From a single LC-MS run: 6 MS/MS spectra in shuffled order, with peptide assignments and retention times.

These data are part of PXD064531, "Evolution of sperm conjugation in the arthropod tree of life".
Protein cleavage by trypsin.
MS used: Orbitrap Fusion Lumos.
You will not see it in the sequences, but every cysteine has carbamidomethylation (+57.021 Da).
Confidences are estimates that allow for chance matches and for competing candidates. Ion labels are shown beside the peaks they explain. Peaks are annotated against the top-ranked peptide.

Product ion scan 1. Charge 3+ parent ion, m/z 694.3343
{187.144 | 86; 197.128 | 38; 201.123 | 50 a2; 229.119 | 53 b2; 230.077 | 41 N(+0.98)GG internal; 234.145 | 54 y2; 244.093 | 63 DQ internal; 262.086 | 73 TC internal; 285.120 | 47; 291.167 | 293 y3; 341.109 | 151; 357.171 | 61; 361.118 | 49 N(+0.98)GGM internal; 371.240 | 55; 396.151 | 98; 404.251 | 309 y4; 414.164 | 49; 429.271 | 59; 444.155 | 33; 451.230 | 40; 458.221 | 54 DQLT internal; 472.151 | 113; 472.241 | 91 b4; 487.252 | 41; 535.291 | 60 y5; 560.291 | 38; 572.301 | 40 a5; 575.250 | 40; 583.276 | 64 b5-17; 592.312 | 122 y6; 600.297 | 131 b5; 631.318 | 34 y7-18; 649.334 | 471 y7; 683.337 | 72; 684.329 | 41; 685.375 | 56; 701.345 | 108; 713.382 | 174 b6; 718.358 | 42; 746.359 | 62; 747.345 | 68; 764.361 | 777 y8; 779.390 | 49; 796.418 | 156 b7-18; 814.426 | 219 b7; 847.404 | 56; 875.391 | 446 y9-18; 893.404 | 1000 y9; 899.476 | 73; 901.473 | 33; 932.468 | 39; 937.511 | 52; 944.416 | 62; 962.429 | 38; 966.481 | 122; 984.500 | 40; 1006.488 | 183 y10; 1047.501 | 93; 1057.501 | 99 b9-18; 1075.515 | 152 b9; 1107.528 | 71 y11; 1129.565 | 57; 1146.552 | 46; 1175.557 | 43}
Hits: {"IDKDQLTCTIEN(+0.98)GGMLGSK": "99%"}
Recorded at 69.8 min

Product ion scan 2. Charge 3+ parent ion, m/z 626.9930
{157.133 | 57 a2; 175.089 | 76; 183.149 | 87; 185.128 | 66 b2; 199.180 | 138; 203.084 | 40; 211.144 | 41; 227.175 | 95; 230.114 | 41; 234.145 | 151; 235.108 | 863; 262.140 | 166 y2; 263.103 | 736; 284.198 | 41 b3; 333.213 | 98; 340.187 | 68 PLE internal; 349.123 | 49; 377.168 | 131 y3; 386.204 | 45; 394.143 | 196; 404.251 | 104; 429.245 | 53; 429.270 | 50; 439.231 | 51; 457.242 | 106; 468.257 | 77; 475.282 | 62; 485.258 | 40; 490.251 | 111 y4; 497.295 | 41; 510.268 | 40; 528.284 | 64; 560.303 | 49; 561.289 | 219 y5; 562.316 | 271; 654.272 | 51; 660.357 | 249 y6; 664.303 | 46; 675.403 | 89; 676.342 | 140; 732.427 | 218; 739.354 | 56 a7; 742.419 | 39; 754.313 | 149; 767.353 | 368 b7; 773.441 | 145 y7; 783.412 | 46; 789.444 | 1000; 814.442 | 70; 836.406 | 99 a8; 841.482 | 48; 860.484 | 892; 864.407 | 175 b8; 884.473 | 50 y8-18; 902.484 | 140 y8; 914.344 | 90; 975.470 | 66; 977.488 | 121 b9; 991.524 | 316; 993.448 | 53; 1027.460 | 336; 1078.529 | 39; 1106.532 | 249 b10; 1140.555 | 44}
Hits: {"IAVEHGCPLEIVAIN(+0.98)DK": "99%"}
Recorded at 76.9 min

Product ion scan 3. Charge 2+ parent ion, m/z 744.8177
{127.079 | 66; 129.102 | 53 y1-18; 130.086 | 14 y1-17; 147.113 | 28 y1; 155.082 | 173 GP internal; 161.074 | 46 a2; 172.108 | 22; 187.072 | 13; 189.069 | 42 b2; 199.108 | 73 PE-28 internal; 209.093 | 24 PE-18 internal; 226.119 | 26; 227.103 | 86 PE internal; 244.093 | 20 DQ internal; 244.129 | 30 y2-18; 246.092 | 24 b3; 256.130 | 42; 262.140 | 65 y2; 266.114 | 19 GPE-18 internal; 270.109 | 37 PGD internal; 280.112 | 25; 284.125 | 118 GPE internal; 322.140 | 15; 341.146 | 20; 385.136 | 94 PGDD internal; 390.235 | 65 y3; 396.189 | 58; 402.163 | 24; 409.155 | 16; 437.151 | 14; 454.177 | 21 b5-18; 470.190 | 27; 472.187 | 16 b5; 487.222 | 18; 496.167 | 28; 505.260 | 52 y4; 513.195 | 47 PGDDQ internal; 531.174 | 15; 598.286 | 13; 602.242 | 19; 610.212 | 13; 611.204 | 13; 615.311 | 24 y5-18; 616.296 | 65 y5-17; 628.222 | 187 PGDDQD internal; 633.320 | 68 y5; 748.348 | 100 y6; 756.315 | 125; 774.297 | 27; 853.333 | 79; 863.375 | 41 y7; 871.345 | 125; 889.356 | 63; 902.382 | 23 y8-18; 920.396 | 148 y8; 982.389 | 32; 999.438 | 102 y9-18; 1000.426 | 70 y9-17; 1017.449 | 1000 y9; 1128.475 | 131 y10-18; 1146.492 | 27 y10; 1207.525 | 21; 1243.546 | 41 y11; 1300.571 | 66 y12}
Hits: {"GMGPEPGDDQDKDK": "99%"}
Recorded at 47.3 min

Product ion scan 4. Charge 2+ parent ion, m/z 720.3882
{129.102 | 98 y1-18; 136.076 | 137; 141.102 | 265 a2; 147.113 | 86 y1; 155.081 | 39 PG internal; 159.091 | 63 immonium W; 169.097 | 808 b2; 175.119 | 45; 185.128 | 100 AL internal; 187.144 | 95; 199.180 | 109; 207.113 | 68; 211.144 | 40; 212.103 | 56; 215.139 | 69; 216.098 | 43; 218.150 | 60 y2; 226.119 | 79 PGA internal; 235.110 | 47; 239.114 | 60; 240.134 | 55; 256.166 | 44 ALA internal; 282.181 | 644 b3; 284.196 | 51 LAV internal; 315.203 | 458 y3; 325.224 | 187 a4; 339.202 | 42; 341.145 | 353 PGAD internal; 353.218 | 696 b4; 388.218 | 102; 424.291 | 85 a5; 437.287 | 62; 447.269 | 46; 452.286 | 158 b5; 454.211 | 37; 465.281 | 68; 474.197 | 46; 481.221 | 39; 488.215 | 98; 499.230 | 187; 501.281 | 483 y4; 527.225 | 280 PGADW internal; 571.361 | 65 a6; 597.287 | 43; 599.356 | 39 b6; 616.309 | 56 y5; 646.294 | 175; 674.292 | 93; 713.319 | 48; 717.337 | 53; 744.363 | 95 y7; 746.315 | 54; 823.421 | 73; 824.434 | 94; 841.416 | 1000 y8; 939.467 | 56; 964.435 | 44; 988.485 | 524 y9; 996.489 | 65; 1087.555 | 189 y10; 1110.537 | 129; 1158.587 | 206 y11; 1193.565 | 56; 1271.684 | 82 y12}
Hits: {"PALAVFPGADWPAK": "99%"}
Recorded at 91.9 min

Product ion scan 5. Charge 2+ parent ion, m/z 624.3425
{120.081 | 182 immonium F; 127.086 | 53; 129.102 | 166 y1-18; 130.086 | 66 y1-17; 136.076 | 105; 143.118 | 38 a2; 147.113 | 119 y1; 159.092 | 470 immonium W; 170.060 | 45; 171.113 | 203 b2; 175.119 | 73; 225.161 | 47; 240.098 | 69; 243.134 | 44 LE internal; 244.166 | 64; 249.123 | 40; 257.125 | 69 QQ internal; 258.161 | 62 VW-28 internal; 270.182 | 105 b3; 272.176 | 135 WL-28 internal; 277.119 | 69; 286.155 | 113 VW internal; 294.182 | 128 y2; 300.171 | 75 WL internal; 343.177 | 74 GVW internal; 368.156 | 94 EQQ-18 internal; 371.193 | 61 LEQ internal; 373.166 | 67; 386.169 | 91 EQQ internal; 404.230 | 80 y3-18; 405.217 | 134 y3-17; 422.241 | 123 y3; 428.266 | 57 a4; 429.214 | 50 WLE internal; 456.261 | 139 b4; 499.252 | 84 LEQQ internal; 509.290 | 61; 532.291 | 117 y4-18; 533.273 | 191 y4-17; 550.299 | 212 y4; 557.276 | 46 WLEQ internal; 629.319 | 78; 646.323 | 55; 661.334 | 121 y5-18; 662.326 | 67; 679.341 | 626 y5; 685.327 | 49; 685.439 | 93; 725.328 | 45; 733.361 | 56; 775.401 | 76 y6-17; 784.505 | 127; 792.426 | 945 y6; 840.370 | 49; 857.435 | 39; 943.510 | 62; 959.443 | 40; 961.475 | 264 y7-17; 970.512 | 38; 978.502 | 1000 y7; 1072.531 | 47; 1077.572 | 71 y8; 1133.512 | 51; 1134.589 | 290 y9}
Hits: {"LGVWLEQQFK": "99%"}
Recorded at 85.2 min

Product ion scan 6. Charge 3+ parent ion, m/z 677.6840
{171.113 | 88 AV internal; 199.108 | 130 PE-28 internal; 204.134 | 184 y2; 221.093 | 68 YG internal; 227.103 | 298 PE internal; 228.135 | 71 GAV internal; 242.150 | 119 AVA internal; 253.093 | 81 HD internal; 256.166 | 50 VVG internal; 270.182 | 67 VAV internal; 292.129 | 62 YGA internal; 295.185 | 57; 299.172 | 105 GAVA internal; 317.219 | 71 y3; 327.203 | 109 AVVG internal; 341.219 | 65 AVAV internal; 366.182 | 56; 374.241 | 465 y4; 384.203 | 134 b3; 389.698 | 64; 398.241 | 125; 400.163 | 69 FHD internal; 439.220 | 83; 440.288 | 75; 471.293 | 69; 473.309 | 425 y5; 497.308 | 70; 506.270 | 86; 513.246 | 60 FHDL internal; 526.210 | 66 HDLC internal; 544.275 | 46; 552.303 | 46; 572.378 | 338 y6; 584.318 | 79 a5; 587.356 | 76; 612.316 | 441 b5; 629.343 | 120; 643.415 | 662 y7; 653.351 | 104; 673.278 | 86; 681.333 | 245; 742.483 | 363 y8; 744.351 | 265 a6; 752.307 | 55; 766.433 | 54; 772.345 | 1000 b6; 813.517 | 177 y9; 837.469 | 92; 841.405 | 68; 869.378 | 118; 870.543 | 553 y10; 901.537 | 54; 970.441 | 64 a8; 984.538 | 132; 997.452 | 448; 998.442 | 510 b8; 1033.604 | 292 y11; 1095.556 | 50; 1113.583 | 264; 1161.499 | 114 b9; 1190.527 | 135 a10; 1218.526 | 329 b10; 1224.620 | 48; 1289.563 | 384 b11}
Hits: {"VFHDLCPEYGAVAVVGLGK": "99%"}
Recorded at 85.2 min